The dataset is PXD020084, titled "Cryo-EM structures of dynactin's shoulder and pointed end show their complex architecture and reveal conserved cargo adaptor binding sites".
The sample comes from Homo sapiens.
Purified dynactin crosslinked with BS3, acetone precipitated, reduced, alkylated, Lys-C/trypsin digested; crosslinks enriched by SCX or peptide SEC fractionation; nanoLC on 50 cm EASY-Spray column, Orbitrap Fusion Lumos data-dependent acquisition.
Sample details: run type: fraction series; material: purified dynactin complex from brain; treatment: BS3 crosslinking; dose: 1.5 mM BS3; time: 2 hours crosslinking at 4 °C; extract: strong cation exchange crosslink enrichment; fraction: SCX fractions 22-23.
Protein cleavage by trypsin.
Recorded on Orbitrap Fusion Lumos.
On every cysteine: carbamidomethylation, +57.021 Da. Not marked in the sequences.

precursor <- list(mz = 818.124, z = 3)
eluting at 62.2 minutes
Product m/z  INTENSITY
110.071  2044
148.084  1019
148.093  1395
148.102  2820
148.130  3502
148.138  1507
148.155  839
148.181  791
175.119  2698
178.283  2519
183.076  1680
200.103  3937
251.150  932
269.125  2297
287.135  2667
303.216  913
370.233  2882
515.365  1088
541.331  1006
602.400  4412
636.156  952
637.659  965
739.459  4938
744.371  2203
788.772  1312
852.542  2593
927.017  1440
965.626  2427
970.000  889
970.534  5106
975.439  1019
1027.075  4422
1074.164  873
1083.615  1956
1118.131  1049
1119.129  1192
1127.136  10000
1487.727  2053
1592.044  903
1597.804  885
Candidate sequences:
* AQSLLSTDREASIDILHSIVKR (confident, 99%)
Molecular formula: C105H182N32O35
Cleavages seen: 12 of 21
Organism: Homo sapiens
Neutral mass: 2451.350 Da
Residues the ladder does not order: A1-Q2, T7-D14, I19-V20
What each peak is:
- y(1) +R, 175.119
- y(2) +K, 303.216
- y(4) +IV, 515.365
- y(5) +S, 602.400
- y(6) +H, 739.459
- y(6)++, 370.233
- y(7) +L, 852.542
- y(8) +I, 965.626
- y(16)++, 927.017
- y(17)++ +S, 970.534
- y(18)++ +L, 1027.075
- y(19)++ +L, 1083.615
- y(20)++ +S, 1127.136
- b(2) +AQ, 200.103
- b(3) +S, 287.135
- b(14), 1487.727
- b(14)++, 744.371
- y(20)-H2O++, 1118.131
- b(2)-NH3, 183.076
- b(3)-H2O, 269.125
- int(LH), 251.150
- H immonium, 110.071